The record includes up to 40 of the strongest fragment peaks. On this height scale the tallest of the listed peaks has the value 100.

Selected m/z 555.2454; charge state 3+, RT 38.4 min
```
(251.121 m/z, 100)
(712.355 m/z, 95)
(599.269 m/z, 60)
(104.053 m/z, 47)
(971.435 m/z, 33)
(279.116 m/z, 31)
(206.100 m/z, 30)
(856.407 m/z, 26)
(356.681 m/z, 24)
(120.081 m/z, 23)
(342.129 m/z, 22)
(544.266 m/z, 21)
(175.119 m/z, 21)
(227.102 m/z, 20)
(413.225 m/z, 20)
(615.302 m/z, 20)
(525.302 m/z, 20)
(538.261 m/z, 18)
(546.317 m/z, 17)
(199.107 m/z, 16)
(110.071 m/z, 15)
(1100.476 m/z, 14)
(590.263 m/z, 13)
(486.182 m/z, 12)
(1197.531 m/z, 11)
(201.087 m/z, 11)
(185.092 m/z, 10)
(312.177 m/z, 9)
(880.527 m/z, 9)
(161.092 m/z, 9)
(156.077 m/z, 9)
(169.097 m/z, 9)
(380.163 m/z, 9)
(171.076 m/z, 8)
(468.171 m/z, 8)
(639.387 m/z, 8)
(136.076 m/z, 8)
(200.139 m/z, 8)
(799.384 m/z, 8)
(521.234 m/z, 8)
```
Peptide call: MFTSPEN(deam)GSPAMTHR (very strong, 99%)
Modifications: deamidation on N7
Mass error: +0.8 ppm
Matched intensity: 80%
Backbone bonds with an ion: 13 of 14
Fragment assignments: imm(M) at 104.053, imm(H) at 110.071, imm(F) at 120.081, PA internal at 169.097, y1 at 175.119, SP internal at 185.092, PE-CO internal at 199.107, PE internal at 227.102, a2 at 251.121, b2 at 279.116, y2 at 312.177, PEN(deam) internal at 342.129, y6++ at 356.681, b3 at 380.163, y3 at 413.225, PEN(deam)GS internal at 486.182, y4 at 544.266, y11-H2O++ at 590.263, y11++ at 599.269, y5 at 615.302, y6 at 712.355, y7 at 799.384, y8 at 856.407, y9 at 971.435, y10 at 1100.476, y11 at 1197.531

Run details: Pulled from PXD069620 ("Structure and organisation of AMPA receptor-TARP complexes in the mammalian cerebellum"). Sample from Sus scrofa domesticus. The protease here was trypsin. MS/MS on Q Exactive Plus, fragmentation by HCD.